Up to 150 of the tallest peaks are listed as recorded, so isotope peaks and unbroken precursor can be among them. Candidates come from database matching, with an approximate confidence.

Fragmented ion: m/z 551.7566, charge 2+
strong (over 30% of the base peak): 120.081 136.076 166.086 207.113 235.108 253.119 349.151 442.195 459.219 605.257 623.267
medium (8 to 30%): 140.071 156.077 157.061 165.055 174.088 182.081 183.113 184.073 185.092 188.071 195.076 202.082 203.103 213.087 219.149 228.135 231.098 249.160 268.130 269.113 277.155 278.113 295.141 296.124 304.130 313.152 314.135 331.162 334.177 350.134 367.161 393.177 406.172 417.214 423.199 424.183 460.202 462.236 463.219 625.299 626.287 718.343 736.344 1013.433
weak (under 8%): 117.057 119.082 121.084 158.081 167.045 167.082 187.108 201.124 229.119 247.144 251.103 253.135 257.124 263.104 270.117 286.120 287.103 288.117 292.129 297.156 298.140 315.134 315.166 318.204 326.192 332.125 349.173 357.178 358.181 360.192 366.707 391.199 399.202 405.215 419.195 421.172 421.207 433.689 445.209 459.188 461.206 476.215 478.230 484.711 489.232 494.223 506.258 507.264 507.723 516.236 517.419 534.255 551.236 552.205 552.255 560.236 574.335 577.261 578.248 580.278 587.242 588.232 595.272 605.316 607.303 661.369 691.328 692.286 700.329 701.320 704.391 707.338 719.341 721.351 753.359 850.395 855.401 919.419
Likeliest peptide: ETTQYLNSF
Assignment confidence: secure
Modified residues: none | Formula: C49H71N11O18 | Mass error: +0.7 ppm | Share of listed intensity explained: 57% | Source protein: Collagen alpha-2(VI) chain (COL6A2, P12110) | Position in protein: 906-914 | Order not fixed by the main ion series: E1-T2, T3-Q4
Fragment matches:
120.08	imm. F
166.09	y1
253.12	y2
605.26	b5-H2O
442.20	b4-H2O
235.11	y2-H2O
136.08	imm. Y
623.27	b5
349.15	y3-H2O
202.08	NS internal
350.13	y3-NH3
736.34	b6
460.20	b4
393.18	TQY internal
213.09	b2-H2O
718.34	b6-H2O
249.16	YL-CO internal
174.09	NS-CO internal
367.16	y3
228.14	LN internal
463.22	y4-NH3
626.29	y5-NH3
314.14	b3-H2O
625.30	y5-H2O
331.16	TTQ internal
277.16	YL internal
462.24	y4-H2O
203.10	a2
313.15	TTQ-H2O internal
184.07	NS-H2O internal
231.10	b2
478.23	YLNS internal
919.42	b8-H2O
292.13	QY internal
405.22	QYL internal
315.17	LNS internal
391.20	YLN internal
121.08	imm. F iso1
506.26	TQYL internal
850.40	b7
753.36	y6-H2O
595.27	a5
494.22	TTQY internal
297.16	LNS-H2O internal
719.34	b6-H2O iso1
461.21	b4 iso1

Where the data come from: Taxonomy: Homo sapiens. Recorded for this sample: material: primary tumor tissue (large intestine); clinical group: colorectal adenocarcinoma; extract: HLA class I peptides (W6/32 immunoprecipitation). The experiment did not involve protease digestion of the sample. The instrument was Orbitrap Ascend.